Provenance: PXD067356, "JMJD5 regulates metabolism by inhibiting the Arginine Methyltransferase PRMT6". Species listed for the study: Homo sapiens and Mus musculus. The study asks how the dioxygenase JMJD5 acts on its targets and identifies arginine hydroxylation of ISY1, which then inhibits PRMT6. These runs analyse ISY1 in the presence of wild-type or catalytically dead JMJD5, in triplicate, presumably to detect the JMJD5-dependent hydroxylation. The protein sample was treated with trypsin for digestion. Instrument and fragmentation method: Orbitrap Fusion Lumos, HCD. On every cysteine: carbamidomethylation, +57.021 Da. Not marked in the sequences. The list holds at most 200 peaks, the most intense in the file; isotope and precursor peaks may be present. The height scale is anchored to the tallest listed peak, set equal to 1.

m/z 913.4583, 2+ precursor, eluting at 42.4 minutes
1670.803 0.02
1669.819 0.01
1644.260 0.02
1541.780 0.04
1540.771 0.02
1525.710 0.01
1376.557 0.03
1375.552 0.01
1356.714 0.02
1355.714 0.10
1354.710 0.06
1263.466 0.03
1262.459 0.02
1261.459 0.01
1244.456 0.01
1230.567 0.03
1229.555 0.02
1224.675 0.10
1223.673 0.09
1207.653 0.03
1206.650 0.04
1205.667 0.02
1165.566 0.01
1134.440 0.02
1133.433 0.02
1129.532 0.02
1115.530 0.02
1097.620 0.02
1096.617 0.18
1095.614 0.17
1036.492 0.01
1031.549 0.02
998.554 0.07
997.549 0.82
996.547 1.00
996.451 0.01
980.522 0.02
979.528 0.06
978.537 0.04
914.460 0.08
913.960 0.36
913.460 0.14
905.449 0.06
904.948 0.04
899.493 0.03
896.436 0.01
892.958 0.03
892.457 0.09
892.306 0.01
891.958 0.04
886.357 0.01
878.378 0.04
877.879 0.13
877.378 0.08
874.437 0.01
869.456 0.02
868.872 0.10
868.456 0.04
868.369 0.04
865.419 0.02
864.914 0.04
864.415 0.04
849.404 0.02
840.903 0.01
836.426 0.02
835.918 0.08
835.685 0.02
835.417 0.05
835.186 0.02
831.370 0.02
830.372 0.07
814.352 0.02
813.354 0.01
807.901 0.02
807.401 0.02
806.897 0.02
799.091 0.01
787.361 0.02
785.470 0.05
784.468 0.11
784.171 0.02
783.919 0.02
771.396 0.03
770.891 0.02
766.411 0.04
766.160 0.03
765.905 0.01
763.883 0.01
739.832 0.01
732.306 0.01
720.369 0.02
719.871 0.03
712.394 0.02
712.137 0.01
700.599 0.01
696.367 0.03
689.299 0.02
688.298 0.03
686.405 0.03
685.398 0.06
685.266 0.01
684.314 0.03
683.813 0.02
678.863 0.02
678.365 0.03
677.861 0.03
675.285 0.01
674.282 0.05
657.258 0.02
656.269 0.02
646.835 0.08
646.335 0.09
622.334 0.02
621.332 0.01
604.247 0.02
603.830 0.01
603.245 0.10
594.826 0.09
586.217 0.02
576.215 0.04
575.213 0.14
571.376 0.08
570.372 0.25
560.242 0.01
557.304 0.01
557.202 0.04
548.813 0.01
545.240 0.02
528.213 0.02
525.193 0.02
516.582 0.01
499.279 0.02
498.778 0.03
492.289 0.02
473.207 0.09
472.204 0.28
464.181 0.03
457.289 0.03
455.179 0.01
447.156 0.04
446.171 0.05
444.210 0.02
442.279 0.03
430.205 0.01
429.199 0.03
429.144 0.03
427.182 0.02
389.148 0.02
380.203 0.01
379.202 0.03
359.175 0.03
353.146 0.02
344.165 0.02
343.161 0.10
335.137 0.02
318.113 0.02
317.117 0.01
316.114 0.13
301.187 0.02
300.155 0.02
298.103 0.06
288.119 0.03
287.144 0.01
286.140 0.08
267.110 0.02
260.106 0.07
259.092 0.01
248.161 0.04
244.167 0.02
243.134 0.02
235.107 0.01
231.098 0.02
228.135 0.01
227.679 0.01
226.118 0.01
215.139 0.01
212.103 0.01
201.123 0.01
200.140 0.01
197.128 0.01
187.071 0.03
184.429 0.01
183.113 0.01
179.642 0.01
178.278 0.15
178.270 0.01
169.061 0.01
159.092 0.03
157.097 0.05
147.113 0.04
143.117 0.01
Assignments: 147.11 = y1 | 244.17 = y2 | 301.19 = y3 | 457.29 = y4 | 570.37 = y5 | 685.40 = y6 | 784.47 = y7 | 899.49 = y8 | 996.55 = y9 | 498.78 = y9^2 | 1095.61 = y10 | 1223.67 = y11 | 1354.71 = y12 | 677.86 = y12^2 | 1540.77 = y14 | 770.89 = y14^2 | 1669.82 = y15 | 835.42 = y15^2 | 157.10 = b1 | 286.14 = b2 | 343.16 = b3 | 472.20 = b4 | 603.25 = b5 | 830.37 = b7 | 978.54 = y9-H2O | 979.53 = y9-NH3 | 1205.67 = y11-H2O | 1206.65 = y11-NH3 | 603.83 = y11-NH3^2 | 444.21 = a4 | 904.95 = precursor-NH3^2 | 913.46 = precursor^2 | 169.06 = EG-H2O internal | 187.07 = EG internal | 197.13 = VP internal | 200.14 = QV-CO internal | 228.14 = QV internal | 260.11 = MQ internal | 298.10 = EGE-H2O internal | 316.11 = EGE internal | 318.11 = GEM internal | 359.18 = MQV internal | 389.15 = EMQ internal | 427.18 = PDVD internal | 446.17 = GEMQ internal | 447.16 = EGEM internal | 696.37 = PDVDIR internal | 287.14 = b2 isotope | 317.12 = EGE internal isotope | 344.17 = b3 isotope | 473.21 = b4 isotope | 499.28 = y9^2 isotope | 571.38 = y5 isotope | 604.25 = b5 isotope | 678.37 = y12^2 isotope | 678.86 = y12^2 2nd isotope | 686.41 = y6 isotope | 771.40 = y14^2 isotope | 785.47 = y7 isotope | 831.37 = b7 isotope | 835.92 = y15^2 isotope | 836.43 = y15^2 2nd isotope | 905.45 = precursor-NH3^2 isotope | 997.55 = y9 isotope | 998.55 = y9 2nd isotope | 1096.62 = y10 isotope | 1097.62 = y10 2nd isotope | 1207.65 = y11-NH3 isotope | 1224.68 = y11 isotope | 1541.78 = y14 isotope
Potential peptides:
1) (+43.01)-IEGEMQVPDVDIRGPK - strong
Chemical formula: C77H128N22O27S
Theoretical neutral mass: 1824.9040 Da
Mass error: -1.1 ppm
Intensity explained: 60%
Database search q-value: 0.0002
From protein: Neuroblast differentiation-associated protein AHNAK (AHNAK, Q09666)
Location: 1092-1107
Taxon: Homo sapiens
Stretches of unproven order: none